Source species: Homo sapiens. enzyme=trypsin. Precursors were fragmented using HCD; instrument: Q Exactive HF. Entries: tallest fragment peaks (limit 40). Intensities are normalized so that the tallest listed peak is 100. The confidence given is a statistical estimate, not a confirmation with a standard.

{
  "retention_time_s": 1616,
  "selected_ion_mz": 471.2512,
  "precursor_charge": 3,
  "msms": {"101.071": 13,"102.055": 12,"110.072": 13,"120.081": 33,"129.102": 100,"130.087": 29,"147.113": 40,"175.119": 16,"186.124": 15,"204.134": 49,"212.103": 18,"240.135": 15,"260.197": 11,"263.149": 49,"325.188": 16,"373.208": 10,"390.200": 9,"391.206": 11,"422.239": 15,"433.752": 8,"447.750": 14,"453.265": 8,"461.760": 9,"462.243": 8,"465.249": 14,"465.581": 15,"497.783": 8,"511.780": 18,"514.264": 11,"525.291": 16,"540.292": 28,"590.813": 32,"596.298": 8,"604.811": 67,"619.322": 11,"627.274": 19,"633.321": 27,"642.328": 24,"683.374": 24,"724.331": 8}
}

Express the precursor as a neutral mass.
1410.732 Da, i.e. (m/z − 1.00728) × 3.

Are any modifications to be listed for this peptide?
None.

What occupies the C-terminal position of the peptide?
Residue: lysine (K).

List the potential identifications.
1. RRPDQQLQGEGK: very strong

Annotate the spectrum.
101.07	immonium Q
102.06	immonium E
129.10	y1-H2O
130.09	y1-NH3
147.11	y1
186.12	y2-H2O
204.13	y2
263.15	b4++
390.20	y4
391.21	b6++
447.75	b7++
465.25	prec-H2O+++
465.58	prec-NH3+++
511.78	b8++
525.29	b4
540.29	b9++
596.30	b10-NH3++
604.81	b10++
619.32	y11-H2O++
633.32	b11++

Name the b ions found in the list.
b4, b6, b7, b8, b9, b10 and b11.

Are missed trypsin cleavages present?
1 left uncut: after R1.

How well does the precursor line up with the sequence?
The calculated value is m/z 471.2515, and the resulting error is -0.7 ppm.

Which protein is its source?
SERPINE1 mRNA-binding protein 1 (SERBP1, Q8NC51), residues 111 to 122.